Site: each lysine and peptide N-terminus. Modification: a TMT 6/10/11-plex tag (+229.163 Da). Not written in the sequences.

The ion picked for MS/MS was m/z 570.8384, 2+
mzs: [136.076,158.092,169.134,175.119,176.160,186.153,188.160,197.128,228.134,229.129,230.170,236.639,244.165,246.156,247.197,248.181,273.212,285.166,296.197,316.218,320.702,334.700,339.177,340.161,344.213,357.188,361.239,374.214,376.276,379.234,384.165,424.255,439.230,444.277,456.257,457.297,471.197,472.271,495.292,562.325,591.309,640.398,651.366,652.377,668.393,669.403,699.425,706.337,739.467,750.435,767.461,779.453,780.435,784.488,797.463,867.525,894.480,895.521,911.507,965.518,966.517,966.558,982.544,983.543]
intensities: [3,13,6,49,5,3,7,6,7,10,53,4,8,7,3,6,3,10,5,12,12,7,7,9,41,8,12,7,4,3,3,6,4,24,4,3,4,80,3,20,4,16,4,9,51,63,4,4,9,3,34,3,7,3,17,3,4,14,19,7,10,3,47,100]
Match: NQPVVQAR, 99%
Elemental formula: C46[13C]4H86N15[15N]O14
Calculated monoisotopic mass: 1139.6614 Da
Precursor mass error: +0.7 ppm
Share of listed intensity explained: 65%
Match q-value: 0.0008
Neutral mass: 1139.662 Da
Order not fixed by the main ion series: P3-V4
Fragment annotation: 175.119 is y1, 246.156 is y2, 374.214 is y3, 669.403 is y6, 797.463 is y7, 344.213 is b1, 472.271 is b2, 668.393 is b4, 767.461 is b5, 895.521 is b6, 966.558 is b7, 158.092 is y1-NH3, 229.129 is y2-NH3, 357.188 is y3-NH3, 456.257 is y4-NH3, 652.377 is y6-NH3, 780.435 is y7-NH3, 651.366 is b4-NH3, 750.435 is b5-NH3, 316.218 is a1, 444.277 is a2, 640.398 is a4, 739.467 is a5, 867.525 is a6, 562.325 is precursor-NH3++, 169.134 is internal PV-CO, 197.128 is internal PV, 228.134 is internal VQ, 296.197 is internal PVV, 424.255 is internal QPVV, 495.292 is internal PVVQA, 230.170 is whole tag

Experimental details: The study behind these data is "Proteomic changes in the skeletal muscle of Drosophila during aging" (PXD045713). Species: Drosophila melanogaster. The sample: run type: fraction series; strain: w1118; material: thorax (skeletal muscle), male; mixed conditions: age 1 week and 8 weeks; fraction: 8. Proteolysis was carried out with trypsin. Instrument: Orbitrap Fusion (fragmentation by HCD).